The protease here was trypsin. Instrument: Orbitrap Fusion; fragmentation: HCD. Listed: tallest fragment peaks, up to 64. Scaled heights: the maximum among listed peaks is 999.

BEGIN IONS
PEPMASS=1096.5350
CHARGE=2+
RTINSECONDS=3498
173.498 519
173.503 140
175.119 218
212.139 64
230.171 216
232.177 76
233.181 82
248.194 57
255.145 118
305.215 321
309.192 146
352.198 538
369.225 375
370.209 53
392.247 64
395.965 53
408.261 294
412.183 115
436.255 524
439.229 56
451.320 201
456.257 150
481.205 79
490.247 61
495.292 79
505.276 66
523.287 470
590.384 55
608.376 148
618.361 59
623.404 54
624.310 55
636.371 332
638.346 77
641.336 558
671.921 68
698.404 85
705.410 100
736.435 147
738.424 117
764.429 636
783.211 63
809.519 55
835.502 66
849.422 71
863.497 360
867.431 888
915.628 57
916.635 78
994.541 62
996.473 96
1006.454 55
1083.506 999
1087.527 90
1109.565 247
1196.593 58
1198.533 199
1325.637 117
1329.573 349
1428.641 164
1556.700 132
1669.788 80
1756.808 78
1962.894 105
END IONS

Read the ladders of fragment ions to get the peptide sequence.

In neutral form, the 2+ precursor at m/z 1096.5350 has a mass of 2191.055 Da.

y ladder, read from the C-terminal end, beginning with water plus a proton (19.018):
y1 175.119: +156.101 = R
y3 369.225: +194.106 = a gap consistent with P + P
y4 456.257: +87.032 = S
y6 641.336: +185.079 = a gap that may be A + N, or G + Q (this step gives no order)
y8 867.431: +226.095 = a gap that may be E + P (this step gives no order)
y9 996.473: +129.042 = E
y10 1083.506: +87.033 = S
y11 1198.533: +115.027 = D
y12 1329.573: +131.040 = M
y13 1428.641: +99.068 = V
y14 1556.700: +128.059 = Q
y15 1669.788: +113.088 = L/I
y16 1756.808: +87.020 = S
What is left from the last y ion to MH+: 435.25 = M with the terminal +304.21

b-ion ladder, read starting at the N-terminus, from a single proton (1.007):
b1 436.255: +435.248 = M with the terminal +304.21
b2 523.287: +87.032 = S
b3 636.371: +113.084 = L/I
b4 764.429: +128.058 = Q
b5 863.497: +99.068 = V
b6 994.541: +131.044 = M
b7 1109.565: +115.024 = D
b8 1196.593: +87.028 = S
b9 1325.637: +129.044 = E

Combined: [TMTpro]-MSLQVMDSE[226.095 Da][185.079 Da]S[194.106 Da]R. These steps give only the mass of each gap. Read L as L or I.

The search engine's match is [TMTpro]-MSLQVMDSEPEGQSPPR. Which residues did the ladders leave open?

226.095: PE, 226.095 by calculation
185.079: GQ, 185.080 by calculation
194.106: PP, 194.106 by calculation
The whole peptide comes to 2191.057 Da, against 2191.055 measured.

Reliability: confident
Peak assignments: {"175.119": "y1", "255.145": "y2-NH3", "305.215": "cleaved tag", "352.198": "y3-NH3", "369.225": "y3", "408.261": "a1", "412.183": "int(PEGQ)", "436.255": "b1", "439.229": "y4-NH3", "456.257": "y4", "495.292": "a2", "505.276": "b2-H2O", "523.287": "b2", "608.376": "a3", "618.361": "b3-H2O", "624.310": "y6-NH3", "636.371": "b3", "641.336": "y6", "736.435": "a4", "764.429": "b4", "835.502": "a5", "849.422": "y8-H2O", "863.497": "b5", "867.431": "y8", "994.541": "b6", "996.473": "y9", "1083.506": "y10", "1087.527": "precursor-H2O²⁺", "1109.565": "b7", "1196.593": "b8", "1198.533": "y11", "1325.637": "b9", "1329.573": "y12", "1428.641": "y13", "1556.700": "y14", "1669.788": "y15", "1756.808": "y16"}